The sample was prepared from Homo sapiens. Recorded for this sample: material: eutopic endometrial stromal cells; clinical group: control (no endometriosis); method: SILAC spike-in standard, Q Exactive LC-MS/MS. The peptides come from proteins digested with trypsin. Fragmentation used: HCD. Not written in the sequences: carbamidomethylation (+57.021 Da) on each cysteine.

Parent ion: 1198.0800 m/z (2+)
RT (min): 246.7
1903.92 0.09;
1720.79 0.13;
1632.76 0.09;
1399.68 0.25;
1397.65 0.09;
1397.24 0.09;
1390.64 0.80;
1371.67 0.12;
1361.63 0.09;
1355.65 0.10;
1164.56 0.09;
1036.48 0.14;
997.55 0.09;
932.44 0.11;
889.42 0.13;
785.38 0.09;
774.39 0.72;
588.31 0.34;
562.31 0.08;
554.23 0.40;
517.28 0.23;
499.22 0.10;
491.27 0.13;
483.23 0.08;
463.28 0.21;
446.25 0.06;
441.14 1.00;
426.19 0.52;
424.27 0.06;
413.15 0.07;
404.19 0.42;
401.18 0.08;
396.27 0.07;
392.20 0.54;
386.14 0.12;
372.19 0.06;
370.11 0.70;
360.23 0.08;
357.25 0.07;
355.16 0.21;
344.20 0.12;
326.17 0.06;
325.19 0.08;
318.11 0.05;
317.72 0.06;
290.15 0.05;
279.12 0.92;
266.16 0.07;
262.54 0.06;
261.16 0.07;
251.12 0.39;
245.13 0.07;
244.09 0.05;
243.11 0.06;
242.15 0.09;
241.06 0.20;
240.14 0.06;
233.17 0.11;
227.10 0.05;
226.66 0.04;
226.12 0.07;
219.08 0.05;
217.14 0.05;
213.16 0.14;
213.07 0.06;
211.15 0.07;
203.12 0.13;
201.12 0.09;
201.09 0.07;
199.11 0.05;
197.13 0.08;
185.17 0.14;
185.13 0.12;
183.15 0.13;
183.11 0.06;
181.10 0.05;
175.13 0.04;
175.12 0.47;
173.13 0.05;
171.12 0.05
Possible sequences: {"FMLVLASNQPEQFDWAINDR with an M+1 precursor": "90%"}
Chemical formula: C108H160N28O32S; Theoretical neutral mass: 2393.1474 Da; Backbone bonds with an ion: 12 of 19; Source protein: ATPase family AAA domain-containing protein 3A (ATAD3A, Q9NVI7); Position in protein: 447-466; Protein's organism: Homo sapiens; Observed mass: 2394.145 Da (M+1 peak); Order not shown by the fragments: F1-M2, L5-Q9, P10-Q12
Peak assignments: 175.12 -> y1, 290.15 -> y2, 404.19 -> y3, 517.28 -> y4, 588.31 -> y5, 774.39 -> y6, 889.42 -> y7, 1036.48 -> y8, 1390.64 -> y11, 279.12 -> b2, 392.20 -> b3, 491.27 -> b4, 251.12 -> a2, 185.13 -> internal LA, 185.17 -> internal LV-CO, 199.11 -> internal PE-CO, 213.16 -> internal LV, 217.14 -> internal ML-CO, 226.12 -> internal QP, 227.10 -> internal PE, 243.11 -> internal NQ, 245.13 -> internal ML, 344.20 -> internal MLV, 355.16 -> internal QPE, 401.18 -> internal ASNQ